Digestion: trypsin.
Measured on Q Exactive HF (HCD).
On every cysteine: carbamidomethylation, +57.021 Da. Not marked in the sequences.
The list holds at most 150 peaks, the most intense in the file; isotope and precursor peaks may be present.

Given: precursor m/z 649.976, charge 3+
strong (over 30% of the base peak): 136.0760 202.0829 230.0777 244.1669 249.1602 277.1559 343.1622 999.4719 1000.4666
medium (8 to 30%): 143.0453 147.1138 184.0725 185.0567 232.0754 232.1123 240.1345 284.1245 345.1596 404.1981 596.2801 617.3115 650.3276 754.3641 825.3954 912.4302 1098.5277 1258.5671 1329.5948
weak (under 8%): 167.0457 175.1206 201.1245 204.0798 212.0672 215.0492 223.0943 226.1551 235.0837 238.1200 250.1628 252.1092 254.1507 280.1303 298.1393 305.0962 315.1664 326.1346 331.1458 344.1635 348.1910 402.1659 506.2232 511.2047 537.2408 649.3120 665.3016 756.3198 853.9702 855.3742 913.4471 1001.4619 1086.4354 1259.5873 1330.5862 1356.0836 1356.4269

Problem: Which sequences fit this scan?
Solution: NDIYIACVSSAHNVCPK 0.99

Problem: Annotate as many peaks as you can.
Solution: {"230.0777": "b2", "136.0760": "immonium Y", "999.4719": "y9", "249.1602": "IY-CO internal", "343.1622": "b3", "202.0829": "a2", "244.1669": "y2", "277.1559": "IY internal", "1000.4666": "y9 M+1", "232.0754": "AC internal", "754.3641": "y6", "1329.5948": "y12", "1098.5277": "y10", "404.1981": "y3", "912.4302": "y8", "1258.5671": "y11", "147.1138": "y1", "345.1596": "IAC internal", "617.3115": "y5", "825.3954": "y7", "212.0672": "b2-H2O", "252.1092": "HN internal", "344.1635": "b3 M+1", "326.1346": "b3-NH3", "1001.4619": "y9 M+2", "348.1910": "YIA internal", "315.1664": "a3", "665.3016": "y12(2+)", "506.2232": "b4", "204.0798": "AC-CO internal", "226.1551": "y2-H2O", "331.1458": "ACV internal", "511.2047": "HNVC internal", "250.1628": "IY-CO internal M+1"}

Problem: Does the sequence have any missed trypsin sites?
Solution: Count: 0.